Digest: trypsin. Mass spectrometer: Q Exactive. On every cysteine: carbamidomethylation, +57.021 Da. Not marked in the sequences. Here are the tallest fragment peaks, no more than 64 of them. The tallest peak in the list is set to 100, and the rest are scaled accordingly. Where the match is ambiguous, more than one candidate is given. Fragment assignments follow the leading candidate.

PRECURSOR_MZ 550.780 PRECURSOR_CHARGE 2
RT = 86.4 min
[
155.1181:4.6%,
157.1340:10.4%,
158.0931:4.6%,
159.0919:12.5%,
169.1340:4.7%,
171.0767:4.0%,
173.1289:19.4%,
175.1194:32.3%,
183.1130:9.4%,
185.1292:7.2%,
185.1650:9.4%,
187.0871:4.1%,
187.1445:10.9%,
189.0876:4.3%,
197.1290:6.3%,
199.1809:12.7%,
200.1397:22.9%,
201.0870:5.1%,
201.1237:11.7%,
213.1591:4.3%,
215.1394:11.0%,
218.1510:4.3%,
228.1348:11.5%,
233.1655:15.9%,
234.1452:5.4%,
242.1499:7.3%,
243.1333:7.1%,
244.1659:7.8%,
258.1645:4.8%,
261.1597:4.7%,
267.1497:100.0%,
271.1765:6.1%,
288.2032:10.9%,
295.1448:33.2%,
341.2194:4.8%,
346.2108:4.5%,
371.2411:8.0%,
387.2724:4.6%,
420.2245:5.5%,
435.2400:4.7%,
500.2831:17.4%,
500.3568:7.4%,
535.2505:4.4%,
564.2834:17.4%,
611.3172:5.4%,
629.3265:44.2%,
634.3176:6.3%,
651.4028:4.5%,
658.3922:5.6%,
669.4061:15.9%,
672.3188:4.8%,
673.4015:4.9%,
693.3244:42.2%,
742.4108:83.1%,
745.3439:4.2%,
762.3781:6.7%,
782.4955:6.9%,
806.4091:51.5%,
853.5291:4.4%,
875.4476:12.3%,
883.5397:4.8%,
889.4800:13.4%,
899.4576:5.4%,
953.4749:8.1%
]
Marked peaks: 158.0931 (y1-NH3) | 175.1194 (y1) | 267.1497 (a2) | 271.1765 (y2-NH3) | 288.2032 (y2) | 295.1448 (b2) | 371.2411 (y3-CH4SO) | 435.2400 (y3) | 500.2831 (y4-CH4SO) | 564.2834 (y4) | 629.3265 (y5-CH4SO) | 693.3244 (y5) | 742.4108 (y6-CH4SO) | 806.4091 (y6) | 889.4800 (y7-CH4SO) | 953.4749 (y7)
Likeliest peptide: FFIEEM[Oxidation]LR
Assignment confidence: 99%
PTMs: oxidation on M6
Molecular formula: C51H77N11O14S
Monoisotopic mass: 1099.5372 Da
Bond coverage: 7 of 7
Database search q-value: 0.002
Neutral mass: 1099.545 Da